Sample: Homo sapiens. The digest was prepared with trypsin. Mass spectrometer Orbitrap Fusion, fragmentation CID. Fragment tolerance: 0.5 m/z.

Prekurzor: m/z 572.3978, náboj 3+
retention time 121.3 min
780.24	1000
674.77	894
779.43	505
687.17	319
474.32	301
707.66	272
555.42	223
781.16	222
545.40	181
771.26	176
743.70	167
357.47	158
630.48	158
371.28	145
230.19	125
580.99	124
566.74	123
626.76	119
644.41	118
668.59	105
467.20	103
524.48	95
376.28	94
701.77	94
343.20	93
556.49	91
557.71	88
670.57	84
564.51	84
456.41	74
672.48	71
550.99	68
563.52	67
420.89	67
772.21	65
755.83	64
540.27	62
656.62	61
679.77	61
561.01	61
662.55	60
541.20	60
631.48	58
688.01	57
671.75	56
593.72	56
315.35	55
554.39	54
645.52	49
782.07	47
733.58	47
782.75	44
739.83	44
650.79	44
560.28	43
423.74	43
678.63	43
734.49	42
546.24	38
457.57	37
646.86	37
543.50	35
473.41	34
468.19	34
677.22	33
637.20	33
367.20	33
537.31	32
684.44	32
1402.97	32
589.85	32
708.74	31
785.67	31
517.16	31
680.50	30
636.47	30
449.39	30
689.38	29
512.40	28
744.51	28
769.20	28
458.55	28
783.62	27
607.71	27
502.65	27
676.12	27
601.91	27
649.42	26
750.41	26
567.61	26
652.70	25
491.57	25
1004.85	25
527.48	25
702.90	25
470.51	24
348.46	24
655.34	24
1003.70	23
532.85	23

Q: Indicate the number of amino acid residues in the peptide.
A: Peptide length = 9 residues.

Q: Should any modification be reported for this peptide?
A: Yes. Reportable: a TMT 6/10/11-plex tag on the N-terminus, a TMT 6/10/11-plex tag on K8 and a TMT 6/10/11-plex tag on K9.

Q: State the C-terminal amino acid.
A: Lysine (K)

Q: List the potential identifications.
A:
* [+229.1629]-LLVLNSLK[+229.1629]K[+229.1629] (prob. 0.85)
* [+229.1629]-LIVLNSLK[+229.1629]K[+229.1629] (prob. 0.15)

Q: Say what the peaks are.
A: 315.35 a1, 343.20 b1, 376.28 y1, 456.41 b2, 467.20 y4²⁺, 524.48 y5²⁺, 527.48 a3, 555.42 b3, 556.49 b3 M+1, 566.74 precursor-H2O³⁺, 580.99 y6²⁺, 630.48 y7²⁺, 668.59 b4, 670.57 b8²⁺, 687.17 y8²⁺, 733.58 y2

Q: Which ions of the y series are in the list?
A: y1, y2, y4, y5, y6, y7 and y8.

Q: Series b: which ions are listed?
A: b1, b2, b3, b4 and b8.